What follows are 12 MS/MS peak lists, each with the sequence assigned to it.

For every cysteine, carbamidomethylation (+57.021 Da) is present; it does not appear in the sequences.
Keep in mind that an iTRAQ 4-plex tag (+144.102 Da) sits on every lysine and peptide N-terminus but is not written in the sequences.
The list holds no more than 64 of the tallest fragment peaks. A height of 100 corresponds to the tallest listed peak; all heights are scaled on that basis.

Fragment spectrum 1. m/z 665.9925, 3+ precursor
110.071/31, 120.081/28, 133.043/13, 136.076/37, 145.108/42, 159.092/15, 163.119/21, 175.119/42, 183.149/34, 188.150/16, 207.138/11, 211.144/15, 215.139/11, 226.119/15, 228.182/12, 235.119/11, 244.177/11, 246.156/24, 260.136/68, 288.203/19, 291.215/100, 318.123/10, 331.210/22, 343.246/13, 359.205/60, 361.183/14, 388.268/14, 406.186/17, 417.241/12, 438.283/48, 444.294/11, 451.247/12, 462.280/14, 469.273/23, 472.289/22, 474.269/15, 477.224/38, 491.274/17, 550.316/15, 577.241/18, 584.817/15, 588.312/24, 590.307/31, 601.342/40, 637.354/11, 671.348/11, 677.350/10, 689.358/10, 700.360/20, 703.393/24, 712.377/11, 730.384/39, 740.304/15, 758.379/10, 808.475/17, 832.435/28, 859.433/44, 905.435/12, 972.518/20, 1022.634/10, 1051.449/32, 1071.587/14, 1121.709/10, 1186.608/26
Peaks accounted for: y(1) = 175.119; y(3) = 406.186; y(4) = 477.224; y(5) = 590.307; y(6) = 703.393; y(7) = 832.435; b(1) = 260.136; b(2) = 361.183; b(3) = 474.269; b(4) = 588.312; b(5) = 689.358; b(8) = 1051.449; y(2)-NH3 = 318.123; b(5)-H2O = 671.348; b(6)-H2O = 758.379; imm(C(cam)) = 133.043; tag ion = 145.108
Sequences that fit:
- DTINTSCDIELLAACR: 99%
Modifications: only the fixed ones
Molecular formula: C78[13C]3H138N23[15N]O30S2
Cleavages seen: 12 of 15

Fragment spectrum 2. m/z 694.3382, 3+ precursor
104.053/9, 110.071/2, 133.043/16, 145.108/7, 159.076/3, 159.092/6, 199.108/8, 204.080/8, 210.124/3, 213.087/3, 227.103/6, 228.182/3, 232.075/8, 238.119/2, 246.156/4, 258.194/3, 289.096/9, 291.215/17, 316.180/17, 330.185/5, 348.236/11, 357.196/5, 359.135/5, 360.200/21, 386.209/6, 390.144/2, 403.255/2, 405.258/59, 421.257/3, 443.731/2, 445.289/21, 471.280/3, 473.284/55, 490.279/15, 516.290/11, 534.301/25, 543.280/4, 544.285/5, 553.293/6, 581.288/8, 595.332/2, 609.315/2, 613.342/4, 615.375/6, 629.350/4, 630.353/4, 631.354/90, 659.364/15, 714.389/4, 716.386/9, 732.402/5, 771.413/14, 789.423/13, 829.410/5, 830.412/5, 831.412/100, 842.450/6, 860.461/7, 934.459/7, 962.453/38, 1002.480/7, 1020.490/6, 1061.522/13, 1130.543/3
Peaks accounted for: y(1) = 291.215; y(2) = 348.236; y(3) = 405.258; y(4) = 534.301; y(5) = 631.354; y(5)++ = 316.180; y(6) = 732.402; y(7) = 789.423; y(8) = 860.461; y(9) = 1020.490; b(1) = 246.156; b(2) = 360.200; b(3) = 473.284; b(4) = 659.364; b(5) = 716.386; b(6) = 831.412; b(7) = 962.453; b(8) = 1061.522; y(4)-H2O = 516.290; y(5)-H2O = 613.342; y(6)-H2O = 714.389; y(7)-H2O = 771.413; y(7)-H2O++ = 386.209; y(8)-H2O = 842.450; y(9)-H2O = 1002.480; a(3) = 445.289; a(7) = 934.459; internal GT = 159.076; internal TP = 199.108; internal CA-CO = 204.080; internal PE = 227.103; internal CA = 232.075; internal CAG = 289.096; internal WGD = 359.135; internal CAGT = 390.144; imm(M) = 104.053; imm(C(cam)) = 133.043; imm(W) = 159.092; tag ion = 145.108
Sequences that fit:
- TNIWGDMVCAGTPEGGK: 99%
Modifications: only the fixed ones
Molecular formula: C83[13C]6H141N23[15N]2O28S2
Cleavages seen: 16 of 16

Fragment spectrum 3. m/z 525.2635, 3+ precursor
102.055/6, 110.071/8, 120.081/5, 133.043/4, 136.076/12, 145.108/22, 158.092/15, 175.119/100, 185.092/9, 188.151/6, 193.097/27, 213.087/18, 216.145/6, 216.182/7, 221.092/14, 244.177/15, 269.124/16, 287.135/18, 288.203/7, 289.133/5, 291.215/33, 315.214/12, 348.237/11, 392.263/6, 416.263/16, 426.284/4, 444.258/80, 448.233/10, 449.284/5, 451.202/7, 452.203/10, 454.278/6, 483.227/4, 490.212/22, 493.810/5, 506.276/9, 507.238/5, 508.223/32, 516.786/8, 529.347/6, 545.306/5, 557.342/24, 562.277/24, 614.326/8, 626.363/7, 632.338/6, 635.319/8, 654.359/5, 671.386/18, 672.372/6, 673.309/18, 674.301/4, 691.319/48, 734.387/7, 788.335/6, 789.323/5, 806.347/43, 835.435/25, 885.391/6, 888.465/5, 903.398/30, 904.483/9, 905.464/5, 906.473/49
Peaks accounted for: y(1) = 175.119; y(2) = 288.203; y(3) = 448.233; y(4) = 562.277; y(5) = 691.319; y(6) = 806.347; y(7) = 903.398; y(7)++ = 452.203; b(1) = 244.177; b(2) = 315.214; b(3) = 444.258; b(4) = 557.342; b(5) = 671.386; y(1)-NH3 = 158.092; y(5)-H2O = 673.309; y(6)-H2O = 788.335; y(6)-NH3 = 789.323; y(7)-H2O = 885.391; b(5)-NH3 = 654.359; a(1) = 216.182; a(3) = 416.263; a(4) = 529.347; internal PD-CO = 185.092; internal PD = 213.087; imm(E) = 102.055; imm(C(cam)) = 133.043; tag ion = 145.108
Sequences that fit:
- VAELNPDENCIR: 99%
Modifications: only the fixed ones
Molecular formula: C62[13C]3H108N19[15N]O23S
Cleavages seen: 11 of 11

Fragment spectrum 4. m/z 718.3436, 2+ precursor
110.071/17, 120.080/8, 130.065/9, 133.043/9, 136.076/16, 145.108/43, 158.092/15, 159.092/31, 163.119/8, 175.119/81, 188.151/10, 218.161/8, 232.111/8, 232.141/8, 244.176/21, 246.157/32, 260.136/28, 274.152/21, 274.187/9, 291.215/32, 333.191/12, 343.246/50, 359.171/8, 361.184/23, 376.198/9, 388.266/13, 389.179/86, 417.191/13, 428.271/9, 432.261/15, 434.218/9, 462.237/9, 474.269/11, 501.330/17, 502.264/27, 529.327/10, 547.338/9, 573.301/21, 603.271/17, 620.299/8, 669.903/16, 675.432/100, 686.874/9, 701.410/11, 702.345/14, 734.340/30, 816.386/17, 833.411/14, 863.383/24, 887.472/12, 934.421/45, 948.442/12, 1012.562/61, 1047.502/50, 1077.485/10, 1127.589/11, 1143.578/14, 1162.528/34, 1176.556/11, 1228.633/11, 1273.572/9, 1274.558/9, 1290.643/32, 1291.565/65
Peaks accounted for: y(1) = 175.119; y(2) = 274.187; y(3) = 434.218; y(4) = 620.299; y(5) = 734.340; y(6) = 863.383; y(7) = 934.421; y(8) = 1047.502; y(9) = 1162.528; b(1) = 274.152; b(2) = 389.179; b(3) = 502.264; b(4) = 573.301; b(5) = 702.345; b(6) = 816.386; y(1)-NH3 = 158.092; y(3)-NH3 = 417.191; y(4)-NH3 = 603.271; a(1) = 246.157; a(2) = 361.184; a(3) = 474.269; imm(C(cam)) = 133.043; imm(W) = 159.092; tag ion = 145.108
Sequences that fit:
- EDLAENWCVR: 99%
Modifications: only the fixed ones
Molecular formula: C58[13C]3H94N17[15N]O20S
Cleavages seen: 9 of 9

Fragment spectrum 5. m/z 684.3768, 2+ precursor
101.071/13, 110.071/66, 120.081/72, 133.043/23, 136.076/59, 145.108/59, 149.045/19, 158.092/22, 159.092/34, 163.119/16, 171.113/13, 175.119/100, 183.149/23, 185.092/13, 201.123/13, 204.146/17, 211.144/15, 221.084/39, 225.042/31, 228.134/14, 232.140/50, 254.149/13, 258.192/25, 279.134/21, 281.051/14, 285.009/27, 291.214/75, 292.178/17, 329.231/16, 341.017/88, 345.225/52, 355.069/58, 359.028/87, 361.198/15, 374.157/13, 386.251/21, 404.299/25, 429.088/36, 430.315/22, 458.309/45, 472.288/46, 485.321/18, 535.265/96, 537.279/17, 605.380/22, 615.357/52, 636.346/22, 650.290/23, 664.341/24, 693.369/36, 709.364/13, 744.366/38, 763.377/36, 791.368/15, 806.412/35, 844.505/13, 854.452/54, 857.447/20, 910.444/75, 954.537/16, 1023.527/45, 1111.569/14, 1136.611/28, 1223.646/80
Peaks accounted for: y(1) = 175.119; y(4) = 535.265; y(5) = 650.290; y(6) = 763.377; y(7) = 910.444; y(8) = 1023.527; y(9) = 1136.611; b(1) = 232.140; b(2) = 345.225; b(3) = 458.309; b(4) = 605.380; y(1)-NH3 = 158.092; a(1) = 204.146; a(3) = 430.315; imm(F) = 120.081; imm(C(cam)) = 133.043; tag ion = 145.108
Sequences that fit:
- SLLFLDSCLR: 99%
Modifications: only the fixed ones
Molecular formula: C58[13C]3H102N15[15N]O17S
Cleavages seen: 7 of 9

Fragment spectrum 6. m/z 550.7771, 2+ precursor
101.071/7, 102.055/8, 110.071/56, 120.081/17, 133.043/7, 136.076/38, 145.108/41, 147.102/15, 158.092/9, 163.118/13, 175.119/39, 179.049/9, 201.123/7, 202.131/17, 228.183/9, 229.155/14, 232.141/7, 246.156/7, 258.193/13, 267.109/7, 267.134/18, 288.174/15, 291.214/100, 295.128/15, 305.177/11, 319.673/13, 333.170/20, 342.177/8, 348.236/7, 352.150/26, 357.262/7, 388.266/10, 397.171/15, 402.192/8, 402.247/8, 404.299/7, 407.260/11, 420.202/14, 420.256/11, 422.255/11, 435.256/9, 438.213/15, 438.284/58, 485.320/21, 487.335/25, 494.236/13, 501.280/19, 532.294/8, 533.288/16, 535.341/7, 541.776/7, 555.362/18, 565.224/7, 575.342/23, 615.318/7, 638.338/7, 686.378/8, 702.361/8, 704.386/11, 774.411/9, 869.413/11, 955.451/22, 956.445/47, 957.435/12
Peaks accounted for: y(1) = 175.119; y(7) = 869.413; b(1) = 232.141; y(1)-NH3 = 158.092; y(3)-NH3 = 342.177; precursor-H2O++ = 541.776; imm(E) = 102.055; imm(F) = 120.081; tag ion = 145.108
Sequences that fit:
- SFSEFPSR: 90%
Modifications: only the fixed ones
Molecular formula: C47[13C]3H73N12[15N]O15
Cleavages seen: 2 of 7

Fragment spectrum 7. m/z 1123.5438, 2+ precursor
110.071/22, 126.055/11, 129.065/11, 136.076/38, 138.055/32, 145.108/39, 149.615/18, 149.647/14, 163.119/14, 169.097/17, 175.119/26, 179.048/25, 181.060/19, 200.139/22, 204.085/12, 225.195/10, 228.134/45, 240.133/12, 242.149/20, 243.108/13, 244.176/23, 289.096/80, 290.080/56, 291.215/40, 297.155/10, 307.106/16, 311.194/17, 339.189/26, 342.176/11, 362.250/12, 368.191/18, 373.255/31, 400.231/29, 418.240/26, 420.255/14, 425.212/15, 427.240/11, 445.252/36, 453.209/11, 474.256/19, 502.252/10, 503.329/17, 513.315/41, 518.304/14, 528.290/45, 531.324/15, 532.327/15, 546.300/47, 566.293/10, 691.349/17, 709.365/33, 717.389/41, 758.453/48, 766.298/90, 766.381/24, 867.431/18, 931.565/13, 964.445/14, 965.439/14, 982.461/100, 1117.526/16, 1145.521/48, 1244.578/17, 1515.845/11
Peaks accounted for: y(1) = 179.048; y(2) = 307.106; b(1) = 244.176; b(3) = 445.252; b(4) = 546.300; b(5) = 709.365; b(6) = 766.381; b(7) = 867.431; b(8) = 982.461; b(9) = 1145.521; b(10) = 1244.578; y(2)-H2O = 289.096; y(2)-NH3 = 290.080; b(3)-H2O = 427.240; b(4)-H2O = 528.290; b(5)-H2O = 691.349; b(8)-H2O = 964.445; b(8)-NH3 = 965.439; a(4) = 518.304; a(9) = 1117.526; internal VQN = 342.176; imm(Y) = 136.076; tag ion = 145.108
Sequences that fit:
- VSNTYGTDYVQNLNLLQC: 99%
Modifications: only the fixed ones
Molecular formula: C94[13C]3H152N25[15N]O33S
Cleavages seen: 11 of 17

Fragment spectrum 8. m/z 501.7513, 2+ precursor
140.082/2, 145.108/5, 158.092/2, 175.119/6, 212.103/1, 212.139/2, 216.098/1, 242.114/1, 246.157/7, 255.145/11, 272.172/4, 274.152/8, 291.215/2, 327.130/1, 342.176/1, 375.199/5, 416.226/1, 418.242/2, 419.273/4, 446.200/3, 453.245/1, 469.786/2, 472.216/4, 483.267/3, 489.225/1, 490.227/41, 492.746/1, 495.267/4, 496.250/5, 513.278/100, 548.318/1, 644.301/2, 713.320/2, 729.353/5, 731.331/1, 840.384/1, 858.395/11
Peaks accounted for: y(1) = 175.119; y(2) = 272.172; y(4) = 416.226; y(5) = 513.278; y(7) = 729.353; b(1) = 274.152; b(2) = 375.199; b(3) = 490.227; b(5) = 644.301; b(6) = 731.331; y(1)-NH3 = 158.092; y(2)-NH3 = 255.145; y(3)-NH3 = 342.176; y(5)-H2O = 495.267; y(5)-NH3 = 496.250; b(3)-H2O = 472.216; b(6)-H2O = 713.320; a(1) = 246.157; precursor-H2O++ = 492.746; internal PGS = 242.114; tag ion = 145.108
Sequences that fit:
- ETDPGSPR: 99%
Modifications: only the fixed ones
Molecular formula: C38[13C]3H67N12[15N]O16
Cleavages seen: 7 of 7

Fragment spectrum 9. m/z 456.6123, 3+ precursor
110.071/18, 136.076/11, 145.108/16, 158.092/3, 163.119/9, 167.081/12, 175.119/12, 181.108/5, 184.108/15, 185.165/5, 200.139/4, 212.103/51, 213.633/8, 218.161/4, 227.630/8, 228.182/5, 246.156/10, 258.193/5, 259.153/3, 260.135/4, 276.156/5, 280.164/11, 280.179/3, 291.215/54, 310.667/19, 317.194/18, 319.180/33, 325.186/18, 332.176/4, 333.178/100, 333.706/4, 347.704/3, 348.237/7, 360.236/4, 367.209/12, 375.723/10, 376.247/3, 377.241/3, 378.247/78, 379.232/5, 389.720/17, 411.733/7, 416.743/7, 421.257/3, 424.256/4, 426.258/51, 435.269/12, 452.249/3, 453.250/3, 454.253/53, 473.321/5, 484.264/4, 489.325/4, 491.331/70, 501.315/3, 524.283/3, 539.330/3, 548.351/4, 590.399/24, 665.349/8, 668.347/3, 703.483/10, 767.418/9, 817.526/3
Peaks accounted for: y(1) = 291.215; y(2) = 378.247; y(3) = 491.331; y(4) = 590.399; y(5) = 703.483; y(6) = 817.526; b(1) = 246.156; b(2) = 317.194; b(3) = 454.253; b(3)++ = 227.630; b(4)++ = 276.156; b(5) = 665.349; b(5)++ = 333.178; b(6)++ = 389.720; y(2)-H2O = 360.236; y(3)-H2O = 473.321; a(1) = 218.161; a(3) = 426.258; internal PN-CO = 184.108; internal PN = 212.103; internal PNL = 325.186; internal PNLV = 424.256; imm(H) = 110.071; tag ion = 145.108
Sequences that fit:
- TAHPNLVLSK: 99%
Modifications: only the fixed ones
Molecular formula: C56[13C]6H106N16[15N]2O16
Cleavages seen: 9 of 9

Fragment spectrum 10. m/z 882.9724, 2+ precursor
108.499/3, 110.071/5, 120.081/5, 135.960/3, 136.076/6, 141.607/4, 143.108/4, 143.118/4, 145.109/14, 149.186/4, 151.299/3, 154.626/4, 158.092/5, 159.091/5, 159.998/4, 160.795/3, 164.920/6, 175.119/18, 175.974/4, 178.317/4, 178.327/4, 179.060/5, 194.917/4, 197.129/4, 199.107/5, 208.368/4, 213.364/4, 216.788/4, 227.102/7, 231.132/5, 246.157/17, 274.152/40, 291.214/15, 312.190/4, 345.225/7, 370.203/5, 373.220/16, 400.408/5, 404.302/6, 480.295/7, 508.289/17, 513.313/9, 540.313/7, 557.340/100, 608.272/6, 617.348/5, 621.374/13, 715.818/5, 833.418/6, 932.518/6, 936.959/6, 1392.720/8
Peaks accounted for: y(1) = 175.119; y(2) = 246.157; y(5) = 557.340; y(8) = 932.518; y(12) = 1392.720; b(1) = 274.152; b(2) = 373.220; b(6) = 833.418; y(1)-NH3 = 158.092; y(5)-NH3 = 540.313; a(2) = 345.225; internal VP = 197.129; internal PE-CO = 199.107; internal PE = 227.102; internal PLT = 312.190; internal PESFF = 608.272; imm(F) = 120.081; tag ion = 145.109
Sequences that fit:
- EVPESFFIDPLTAR: 90%
Modifications: only the fixed ones
Molecular formula: C79[13C]3H125N18[15N]O24
Cleavages seen: 6 of 13

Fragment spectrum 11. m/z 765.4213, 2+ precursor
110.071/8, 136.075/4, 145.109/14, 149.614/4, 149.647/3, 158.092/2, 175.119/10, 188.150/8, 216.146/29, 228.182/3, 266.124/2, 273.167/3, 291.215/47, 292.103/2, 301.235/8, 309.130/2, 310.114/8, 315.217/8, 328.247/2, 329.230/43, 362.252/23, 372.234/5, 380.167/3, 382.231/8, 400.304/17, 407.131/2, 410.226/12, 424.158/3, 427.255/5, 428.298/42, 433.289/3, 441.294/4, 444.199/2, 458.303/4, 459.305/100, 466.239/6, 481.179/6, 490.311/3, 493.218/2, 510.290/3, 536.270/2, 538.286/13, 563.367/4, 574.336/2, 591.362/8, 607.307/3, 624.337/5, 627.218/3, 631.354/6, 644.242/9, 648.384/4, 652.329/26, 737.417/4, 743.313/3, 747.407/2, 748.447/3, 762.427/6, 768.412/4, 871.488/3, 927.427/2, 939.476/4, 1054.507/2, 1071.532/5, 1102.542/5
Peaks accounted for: y(1) = 291.215; y(2) = 362.252; y(3) = 459.305; y(4) = 574.336; y(5) = 631.354; y(6) = 768.412; y(8) = 939.476; y(9) = 1102.542; b(1) = 216.146; b(2) = 329.230; b(3) = 428.298; b(4) = 591.362; b(5) = 648.384; b(6) = 762.427; b(9) = 1071.532; b(9)++ = 536.270; y(3)-H2O = 441.294; b(9)-NH3 = 1054.507; a(1) = 188.150; a(2) = 301.235; a(3) = 400.304; a(4) = 563.367; internal GNH = 309.130; internal HGD = 310.114; internal NHGD = 424.158; imm(H) = 110.071; imm(Y) = 136.075; tag ion = 145.109
Sequences that fit:
- ALVYGNHGDPAK: 99%
Modifications: only the fixed ones
Molecular formula: C63[13C]6H108N18[15N]2O19
Cleavages seen: 11 of 11

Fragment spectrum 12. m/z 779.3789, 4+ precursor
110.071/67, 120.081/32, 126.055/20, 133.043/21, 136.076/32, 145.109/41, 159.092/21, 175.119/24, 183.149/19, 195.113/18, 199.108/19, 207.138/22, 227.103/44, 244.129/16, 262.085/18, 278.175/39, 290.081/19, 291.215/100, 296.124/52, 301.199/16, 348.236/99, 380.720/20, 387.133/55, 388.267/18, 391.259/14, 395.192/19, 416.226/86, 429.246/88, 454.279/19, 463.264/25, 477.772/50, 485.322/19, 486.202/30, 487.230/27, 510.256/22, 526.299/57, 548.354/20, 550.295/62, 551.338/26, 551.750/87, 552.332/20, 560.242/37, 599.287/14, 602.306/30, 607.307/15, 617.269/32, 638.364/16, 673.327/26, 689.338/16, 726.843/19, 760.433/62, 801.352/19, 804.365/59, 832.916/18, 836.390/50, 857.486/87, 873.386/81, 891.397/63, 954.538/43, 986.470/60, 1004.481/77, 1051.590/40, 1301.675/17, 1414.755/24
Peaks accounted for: y(1) = 291.215; y(2) = 348.236; b(2) = 301.199; b(3) = 416.226; b(4) = 602.306; b(5) = 689.338; b(6) = 804.365; b(7) = 891.397; b(8) = 1004.481; b(7)-H2O = 873.386; b(8)-H2O = 986.470; internal PEC = 387.133; internal PECV = 486.202; internal PECVI = 599.287; imm(C(cam)) = 133.043; imm(W) = 159.092; tag ion = 145.109
Sequences that fit:
- GVDWSDSLPECVIATCEPPPPISNGK with an M+1 precursor: 90%
Modifications: only the fixed ones
Molecular formula: C130[13C]6H213N33[15N]2O44S2
Cleavages seen: 9 of 25

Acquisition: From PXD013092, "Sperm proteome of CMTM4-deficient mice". Origin (species): Mus musculus. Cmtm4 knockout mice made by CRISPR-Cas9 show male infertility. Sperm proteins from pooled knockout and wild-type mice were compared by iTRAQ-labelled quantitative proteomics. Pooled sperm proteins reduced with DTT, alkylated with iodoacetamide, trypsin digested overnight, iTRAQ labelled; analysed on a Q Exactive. Conditions of this sample: material: sperm; itraq mix: Cmtm4 knockout and wild type. The peptides come from proteins digested with trypsin. Instrument used: Q Exactive.